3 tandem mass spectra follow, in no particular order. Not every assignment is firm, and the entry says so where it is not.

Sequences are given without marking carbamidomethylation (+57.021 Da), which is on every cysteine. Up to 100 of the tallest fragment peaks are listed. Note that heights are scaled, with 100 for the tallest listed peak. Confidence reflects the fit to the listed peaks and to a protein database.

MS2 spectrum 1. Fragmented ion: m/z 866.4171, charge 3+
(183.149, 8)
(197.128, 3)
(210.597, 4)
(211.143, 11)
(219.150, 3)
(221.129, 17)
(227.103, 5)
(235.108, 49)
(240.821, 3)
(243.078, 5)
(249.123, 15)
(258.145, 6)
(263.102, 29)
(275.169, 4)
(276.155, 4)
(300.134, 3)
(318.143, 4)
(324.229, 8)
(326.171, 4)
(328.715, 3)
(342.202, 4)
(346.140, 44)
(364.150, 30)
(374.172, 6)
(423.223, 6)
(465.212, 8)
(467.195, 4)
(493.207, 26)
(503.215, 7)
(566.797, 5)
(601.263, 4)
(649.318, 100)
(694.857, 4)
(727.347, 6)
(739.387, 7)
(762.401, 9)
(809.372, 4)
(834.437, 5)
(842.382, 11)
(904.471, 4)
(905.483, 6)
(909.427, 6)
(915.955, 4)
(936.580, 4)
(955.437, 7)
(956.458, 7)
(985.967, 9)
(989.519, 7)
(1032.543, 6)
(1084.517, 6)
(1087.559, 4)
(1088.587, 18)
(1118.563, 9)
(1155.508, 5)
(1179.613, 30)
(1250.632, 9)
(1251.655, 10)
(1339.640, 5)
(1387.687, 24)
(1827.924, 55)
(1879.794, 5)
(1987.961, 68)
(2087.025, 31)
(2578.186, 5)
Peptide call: DFTFVCPTELHAFQAALPEFEK - secure, 99%
Peak identities: [(183.149, "LP-CO internal"), (211.143, "LP internal"), (221.129, "FT-CO internal"), (227.103, "PE internal"), (235.108, "a2"), (249.123, "FT internal"), (258.145, "y2-H2O"), (263.102, "b2"), (276.155, "y2"), (346.140, "b3-H2O"), (364.150, "b3"), (374.172, "PEF internal"), (423.223, "y3"), (493.207, "b4-H2O"), (503.215, "PEFE internal"), (649.318, "y5"), (762.401, "y6"), (904.471, "y8"), (909.427, "b16-H2O 2+"), (985.967, "y17-NH3 2+"), (1032.543, "y9"), (1179.613, "y10"), (1250.632, "y11"), (1387.687, "y12"), (1827.924, "y16"), (1987.961, "y17"), (2087.025, "y18")]

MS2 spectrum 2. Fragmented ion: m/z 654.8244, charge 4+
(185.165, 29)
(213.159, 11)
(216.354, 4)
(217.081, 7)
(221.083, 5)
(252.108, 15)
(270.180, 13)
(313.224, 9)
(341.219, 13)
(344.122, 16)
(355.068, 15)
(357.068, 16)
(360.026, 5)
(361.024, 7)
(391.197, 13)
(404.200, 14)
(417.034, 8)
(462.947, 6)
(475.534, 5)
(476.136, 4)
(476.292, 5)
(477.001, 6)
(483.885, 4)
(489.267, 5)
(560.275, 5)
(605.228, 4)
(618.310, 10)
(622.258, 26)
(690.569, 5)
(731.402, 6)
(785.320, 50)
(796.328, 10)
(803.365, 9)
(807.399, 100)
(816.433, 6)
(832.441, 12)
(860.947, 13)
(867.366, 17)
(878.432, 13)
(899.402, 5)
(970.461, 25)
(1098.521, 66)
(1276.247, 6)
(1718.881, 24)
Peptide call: NHPSGEYISEETVKNVTLEDVQK - uncertain, 55% / NHPSGEYLSEETVKNVTLEDVQK - outside chance, 35%
These differ only by I and L, which have the same mass.
Peak identities, assuming the first: [(252.108, "b2"), (489.267, "y4"), (605.228, "b6-NH3"), (618.310, "y5"), (622.258, "b6"), (785.320, "b7"), (816.433, "y14 2+"), (832.441, "y7"), (1718.881, "y15")]

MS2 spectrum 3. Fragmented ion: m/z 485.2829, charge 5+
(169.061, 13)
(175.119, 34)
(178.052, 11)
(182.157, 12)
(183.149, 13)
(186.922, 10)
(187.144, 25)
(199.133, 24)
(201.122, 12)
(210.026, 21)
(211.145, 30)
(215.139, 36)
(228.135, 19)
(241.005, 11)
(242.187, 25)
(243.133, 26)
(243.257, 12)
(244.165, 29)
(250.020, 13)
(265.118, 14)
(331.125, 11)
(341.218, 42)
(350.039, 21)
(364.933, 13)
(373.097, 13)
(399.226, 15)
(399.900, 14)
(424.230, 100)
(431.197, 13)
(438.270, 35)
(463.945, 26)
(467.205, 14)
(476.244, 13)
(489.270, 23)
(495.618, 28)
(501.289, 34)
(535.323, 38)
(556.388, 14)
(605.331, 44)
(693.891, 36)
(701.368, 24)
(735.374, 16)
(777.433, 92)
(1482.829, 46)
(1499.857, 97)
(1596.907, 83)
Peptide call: LPPKPKEEIKPNQPPPPPPPPK - probable, 90%
Peak identities: [(183.149, "a2"), (211.145, "b2"), (244.165, "y2"), (341.218, "y3"), (438.270, "y4"), (535.323, "y5"), (1482.829, "b13-NH3"), (1499.857, "b13"), (1596.907, "b14")]

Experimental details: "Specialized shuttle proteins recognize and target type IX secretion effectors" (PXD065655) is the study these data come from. Material from Flavobacterium johnsoniae was analysed. The digest was prepared with trypsin. These spectra were measured on Q Exactive Plus. Where isotope peaks gave a fragment's charge, it was converted to its singly charged m/z.